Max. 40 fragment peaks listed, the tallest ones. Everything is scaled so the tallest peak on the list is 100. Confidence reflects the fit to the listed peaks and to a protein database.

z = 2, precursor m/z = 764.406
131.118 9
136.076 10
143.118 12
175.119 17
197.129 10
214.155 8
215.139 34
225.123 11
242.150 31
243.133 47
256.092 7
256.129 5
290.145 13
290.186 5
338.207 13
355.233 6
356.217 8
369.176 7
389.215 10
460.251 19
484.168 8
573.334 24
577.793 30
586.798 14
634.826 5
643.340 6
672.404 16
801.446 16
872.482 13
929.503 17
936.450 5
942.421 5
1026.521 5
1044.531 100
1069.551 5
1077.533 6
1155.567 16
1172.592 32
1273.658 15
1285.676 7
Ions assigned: {"175.12": "y1", "214.16": "internal LQ-CO", "215.14": "a2", "225.12": "b2-H2O", "242.15": "internal LQ", "243.13": "b2", "290.15": "y2", "338.21": "b3-H2O", "355.23": "internal LLQ", "356.22": "b3", "389.22": "y3", "460.25": "y4", "573.33": "y5", "577.79": "y11-H2O^2", "586.80": "y11^2", "634.83": "y12-NH3^2", "643.34": "y12^2", "672.40": "y6", "801.45": "y7", "872.48": "y8", "929.50": "y9", "1026.52": "y10-H2O", "1044.53": "y10", "1155.57": "y11-NH3", "1172.59": "y11", "1285.68": "y12"}
Candidates:
#1 ELLQN(+0.98)GAEVLAVDR [secure, 99%]
PTMs: deamidation on N5
Bond coverage: 12 of 13
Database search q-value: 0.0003
Observed mass: 1526.797 Da
Order taken from the database: E1-L2

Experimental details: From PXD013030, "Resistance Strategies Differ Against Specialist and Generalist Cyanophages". Sample details: organism: Synechococcus; treatment: cyanophage infection. Cleavage enzyme: trypsin. How were the spectra acquired? On Q Exactive, using HCD.